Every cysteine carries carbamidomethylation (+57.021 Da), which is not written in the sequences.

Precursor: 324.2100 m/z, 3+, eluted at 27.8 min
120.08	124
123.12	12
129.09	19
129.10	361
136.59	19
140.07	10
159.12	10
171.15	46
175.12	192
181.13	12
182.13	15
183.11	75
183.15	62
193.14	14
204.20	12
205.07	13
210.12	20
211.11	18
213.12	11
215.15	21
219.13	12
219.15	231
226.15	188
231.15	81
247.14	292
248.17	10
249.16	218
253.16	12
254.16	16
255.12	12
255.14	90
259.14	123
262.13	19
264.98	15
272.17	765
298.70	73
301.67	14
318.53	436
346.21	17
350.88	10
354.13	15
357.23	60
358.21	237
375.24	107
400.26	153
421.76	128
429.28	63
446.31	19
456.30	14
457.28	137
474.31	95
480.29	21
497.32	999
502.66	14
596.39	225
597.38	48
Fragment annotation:
- 175.12: y1
- 272.17: y2
- 136.59: y2^2
- 400.26: y3
- 497.32: y4
- 249.16: y4^2
- 596.39: y5
- 298.70: y5^2
- 421.76: y7^2
- 375.24: b3
- 474.31: b4
- 254.16: y2-H2O
- 255.14: y2-NH3
- 480.29: y4-NH3
- 259.14: b2-NH3
- 357.23: b3-H2O
- 358.21: b3-NH3
- 456.30: b4-H2O
- 457.28: b4-NH3
- 446.31: a4
- 318.53: prec-NH3^3
- 219.15: internal FV-CO
- 226.15: internal PK
- 247.14: internal FV
- 120.08: imm F
Putative peptide: KFVVPKPR
Probability correct: 99%
Molecular formula: C47H79N13O9; Precursor error: -4.3 ppm; Matched intensity: 82%; Backbone bonds with an ion: 6 of 7; Protein: Solute carrier family 25 member 3 (SLC25A3, Q00325); Organism: Homo sapiens; Order not shown by the fragments: F2-V3

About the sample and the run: The analysed material came from Homo sapiens. Fragmentation by HCD.